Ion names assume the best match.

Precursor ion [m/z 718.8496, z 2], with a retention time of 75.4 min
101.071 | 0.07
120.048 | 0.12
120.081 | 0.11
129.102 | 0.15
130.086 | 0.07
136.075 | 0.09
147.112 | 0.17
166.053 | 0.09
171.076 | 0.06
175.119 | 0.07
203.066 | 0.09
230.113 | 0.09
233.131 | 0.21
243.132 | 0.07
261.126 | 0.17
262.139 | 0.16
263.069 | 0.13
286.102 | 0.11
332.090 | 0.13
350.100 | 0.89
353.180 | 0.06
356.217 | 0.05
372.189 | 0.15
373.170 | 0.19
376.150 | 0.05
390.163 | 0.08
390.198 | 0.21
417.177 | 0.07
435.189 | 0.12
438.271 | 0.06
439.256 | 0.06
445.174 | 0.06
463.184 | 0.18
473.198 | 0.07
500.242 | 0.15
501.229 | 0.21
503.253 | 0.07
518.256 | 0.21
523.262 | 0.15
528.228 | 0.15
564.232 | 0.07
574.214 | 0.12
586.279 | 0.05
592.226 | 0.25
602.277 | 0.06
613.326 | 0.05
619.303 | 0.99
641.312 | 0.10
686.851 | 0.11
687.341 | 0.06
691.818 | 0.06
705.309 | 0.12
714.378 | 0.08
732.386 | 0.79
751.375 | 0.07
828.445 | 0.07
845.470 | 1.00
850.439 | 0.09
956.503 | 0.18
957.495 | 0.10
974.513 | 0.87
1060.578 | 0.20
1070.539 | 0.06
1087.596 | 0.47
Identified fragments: y1 at 147.112; y2 at 262.139; y3 at 390.198; y4 at 518.256; y5 at 619.303; y6 at 732.386; y7 at 845.470; y8 at 974.513; y9 at 1087.596; b2 at 203.066; b3 at 350.100; b4 at 463.184; b5 at 592.226; b6 at 705.309; y1-H2O at 129.102; y1-NH3 at 130.086; y3-H2O at 372.189; y3-NH3 at 373.170; y4-H2O at 500.242; y4-NH3 at 501.229; y5-NH3 at 602.277; y6-H2O at 714.378; y7-NH3 at 828.445; y8-H2O at 956.503; y8-NH3 at 957.495; b3-CH4SO at 286.102; b3-H2O at 332.090; b4-H2O at 445.174; b5-CH4SO at 528.228; b5-H2O at 574.214; b6-CH4SO at 641.312; a4 at 435.189; a5 at 564.232; parent-CH4SO++ at 686.851; internal-TQ at 230.113; internal-M(ox)L-CO at 233.131; internal-LE at 243.132; internal-M(ox)L at 261.126; internal-DM(ox) at 263.069; internal-LEL at 356.217; internal-DM(ox)L at 376.150; internal-TQQD at 473.198; internal-M(ox)LEL at 503.253; imm Q at 101.071
Proposed sequence: SDM(ox)LELLTQQDK - almost certain, 99%
Mods: oxidation on M3; Chemical formula: C59H101N15O24S; Calculated monoisotopic mass: 1435.6865 Da; Mass error: -1.3 ppm; Share of listed intensity explained: 85%; Backbone bonds with an ion: 10 of 11; Protein match: Phosphate transport regulator (VC_2441, Q9KPD1); Protein positions: 85-96; Protein's organism: Vibrio cholerae

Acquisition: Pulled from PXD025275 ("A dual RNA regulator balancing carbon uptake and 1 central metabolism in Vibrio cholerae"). The sample is from Vibrio cholerae O1 biovar El Tor str. N16961. Anti-FLAG co-immunoprecipitation from mid-log LB cultures; SP3 cleanup, reduction, alkylation, trypsin digestion; nanoLC on Acclaim PepMap C18 (50 cm) coupled to Q Exactive Plus; Proteome Discoverer SequestHT search. Cleavage enzyme: trypsin. How were the spectra acquired? On Q Exactive Plus, using HCD.